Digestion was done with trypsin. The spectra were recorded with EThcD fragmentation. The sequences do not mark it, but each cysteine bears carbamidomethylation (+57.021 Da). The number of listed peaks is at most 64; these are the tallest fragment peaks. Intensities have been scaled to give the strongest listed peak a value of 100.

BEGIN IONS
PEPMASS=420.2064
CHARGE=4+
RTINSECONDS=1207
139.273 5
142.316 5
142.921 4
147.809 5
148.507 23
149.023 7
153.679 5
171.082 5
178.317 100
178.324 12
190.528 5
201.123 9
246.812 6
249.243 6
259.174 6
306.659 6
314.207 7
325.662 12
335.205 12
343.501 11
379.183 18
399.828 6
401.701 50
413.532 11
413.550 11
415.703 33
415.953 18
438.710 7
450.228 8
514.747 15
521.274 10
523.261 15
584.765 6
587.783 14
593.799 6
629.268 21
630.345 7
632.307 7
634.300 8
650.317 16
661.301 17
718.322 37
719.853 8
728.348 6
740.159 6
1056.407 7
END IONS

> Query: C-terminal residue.
K (lysine).

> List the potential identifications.
1. SHHNVGGLPEEM(+15.99)NLK [0.99]

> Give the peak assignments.
m/z 521.274: y(4)+
m/z 650.317: y(5)+
m/z 325.662: y(5)++
m/z 438.710: y(7)++
m/z 634.300: z(5)+
m/z 593.799: z(11)++
m/z 401.701: b(8)++
m/z 450.228: b(9)++
m/z 514.747: b(10)++
m/z 343.501: b(10)+++
m/z 379.183: c(3)+
m/z 523.261: c(10)++
m/z 587.783: c(11)++
m/z 661.301: c(12)++
m/z 718.322: c(13)++
m/z 632.307: y(5)-H2O+
m/z 415.703: prec-H2O++++
m/z 415.953: prec-NH3++++

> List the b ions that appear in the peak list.
b8, b9 and b10.

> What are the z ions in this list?
z5 and z11.